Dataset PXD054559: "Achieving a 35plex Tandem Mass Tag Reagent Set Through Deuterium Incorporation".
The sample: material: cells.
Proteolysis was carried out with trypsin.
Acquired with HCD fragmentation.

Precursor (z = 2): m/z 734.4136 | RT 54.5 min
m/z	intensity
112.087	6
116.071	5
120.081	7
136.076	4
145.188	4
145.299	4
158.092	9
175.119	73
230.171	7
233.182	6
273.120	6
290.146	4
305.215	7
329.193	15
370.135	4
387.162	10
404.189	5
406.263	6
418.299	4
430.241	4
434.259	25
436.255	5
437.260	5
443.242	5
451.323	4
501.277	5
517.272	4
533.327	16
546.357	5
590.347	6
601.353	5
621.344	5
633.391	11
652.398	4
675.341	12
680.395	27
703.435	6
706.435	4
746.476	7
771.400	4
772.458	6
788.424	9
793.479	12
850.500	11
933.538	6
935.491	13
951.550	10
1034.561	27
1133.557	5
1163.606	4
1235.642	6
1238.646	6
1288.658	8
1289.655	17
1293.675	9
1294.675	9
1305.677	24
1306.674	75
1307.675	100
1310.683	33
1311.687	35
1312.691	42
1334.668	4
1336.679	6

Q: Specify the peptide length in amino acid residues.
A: Length: 10 residues.

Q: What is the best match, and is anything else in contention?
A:
* (tmtpro)-EVFLGTLNDR	very high, 99%

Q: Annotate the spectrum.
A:
y1: 175.119
b3: 680.395
y9: 1034.561
b1: 434.259
b2: 533.327
y8: 935.491
b4: 793.479
y6: 675.341
b5: 850.500
b6: 951.550
y3-NH3: 387.162
y1-NH3: 158.092
y7: 788.424
intact tag: 305.215
F immonium: 120.081
y2-NH3: 273.120
a1: 406.263
b6-H2O: 933.538
R-NH3 immonium: 112.087
y3: 404.189
y4: 517.272
y2: 290.146
y7-NH3: 771.400
a3: 652.398

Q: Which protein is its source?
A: UDP-glucose:glycoprotein glucosyltransferase 2 (UGGT2, Q9NYU1), residues 656 to 665.

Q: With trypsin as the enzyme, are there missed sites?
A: No.

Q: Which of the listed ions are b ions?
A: b1, b2, b3, b4, b5 and b6.

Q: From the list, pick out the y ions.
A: y1, y2, y3, y4, y6, y7, y8 and y9.